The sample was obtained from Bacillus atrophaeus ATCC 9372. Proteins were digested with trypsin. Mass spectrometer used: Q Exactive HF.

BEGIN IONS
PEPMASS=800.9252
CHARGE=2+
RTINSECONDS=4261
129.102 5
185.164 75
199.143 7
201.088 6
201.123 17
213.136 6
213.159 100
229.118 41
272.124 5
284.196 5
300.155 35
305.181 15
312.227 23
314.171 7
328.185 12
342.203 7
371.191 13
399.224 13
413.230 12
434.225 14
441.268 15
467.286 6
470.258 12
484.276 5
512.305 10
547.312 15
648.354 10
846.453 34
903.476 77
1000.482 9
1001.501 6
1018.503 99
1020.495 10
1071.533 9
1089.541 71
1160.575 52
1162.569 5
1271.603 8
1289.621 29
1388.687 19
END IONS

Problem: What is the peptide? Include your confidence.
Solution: IVVEAAN[+0.9840]GPTTLEGTK
Est. probability: 99%

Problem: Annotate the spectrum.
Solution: 129.10: y1-18; 185.16: a2; 199.14: int VV; 201.09: int EA; 201.12: int VE-28; 213.16: b2; 229.12: int VE; 272.12: int EAA; 300.16: int VEA; 305.18: y3; 312.23: b3; 328.19: int VVE; 371.19: int VEAA; 399.22: int VVEA; 434.23: y4; 441.27: b4; 512.31: b5; 547.31: y5; 648.35: y6; 846.45: y8; 903.48: y9; 1000.48: y10-18; 1018.50: y10; 1071.53: y11-18; 1089.54: y11; 1160.58: y12; 1271.60: y13-18; 1289.62: y13; 1388.69: y14

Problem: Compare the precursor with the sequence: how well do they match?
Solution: Error in ppm: +0.2 (calculated m/z 800.9251).

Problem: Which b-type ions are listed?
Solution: b2, b3, b4 and b5.

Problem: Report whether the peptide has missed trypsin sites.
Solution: Count: 0.